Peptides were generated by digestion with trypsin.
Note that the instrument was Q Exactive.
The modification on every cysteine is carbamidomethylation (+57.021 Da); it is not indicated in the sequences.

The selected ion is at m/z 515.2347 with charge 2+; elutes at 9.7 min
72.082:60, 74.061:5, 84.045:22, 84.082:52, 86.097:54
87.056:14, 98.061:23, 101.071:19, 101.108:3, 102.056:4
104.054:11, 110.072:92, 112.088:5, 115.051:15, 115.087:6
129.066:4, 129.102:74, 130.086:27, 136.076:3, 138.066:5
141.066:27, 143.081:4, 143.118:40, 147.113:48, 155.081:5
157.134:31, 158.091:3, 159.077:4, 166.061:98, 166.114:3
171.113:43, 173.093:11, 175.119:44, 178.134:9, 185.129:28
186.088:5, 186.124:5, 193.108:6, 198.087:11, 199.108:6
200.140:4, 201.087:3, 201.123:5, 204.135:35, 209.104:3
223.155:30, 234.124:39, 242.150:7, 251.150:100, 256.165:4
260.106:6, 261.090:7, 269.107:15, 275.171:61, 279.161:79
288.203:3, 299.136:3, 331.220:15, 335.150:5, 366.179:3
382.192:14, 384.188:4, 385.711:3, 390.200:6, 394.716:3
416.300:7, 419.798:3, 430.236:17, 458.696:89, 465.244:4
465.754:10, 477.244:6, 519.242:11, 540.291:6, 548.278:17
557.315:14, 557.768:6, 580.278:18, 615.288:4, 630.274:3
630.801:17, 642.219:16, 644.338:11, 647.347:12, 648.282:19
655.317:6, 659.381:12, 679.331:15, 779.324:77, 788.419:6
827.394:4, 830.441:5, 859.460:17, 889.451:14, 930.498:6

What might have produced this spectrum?
1. IHMEEDAGK [0.90]

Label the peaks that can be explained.
84.045 immonium E-H2O
84.082 immonium K-NH3
86.097 immonium L/I
101.108 immonium K
102.056 immonium E
104.054 immonium M
110.072 immonium H
129.102 y(1)-H2O
130.086 y(1)-NH3
147.113 y(1)
186.124 y(2)-H2O
204.135 y(2)
223.155 a(2)
251.150 b(2)
275.171 y(3)
382.192 b(3)
390.200 y(4)
458.696 y(8)(2+)
519.242 y(5)
630.274 y(6)-H2O
648.282 y(6)
779.324 y(7)
Likely also present: VAAEQDLRK/2 at m/z 515.29, with b(2) 171.113, b(3) 242.150, y(3) 416.300, y(5) 659.381, y(7) 859.460, y(8) 930.498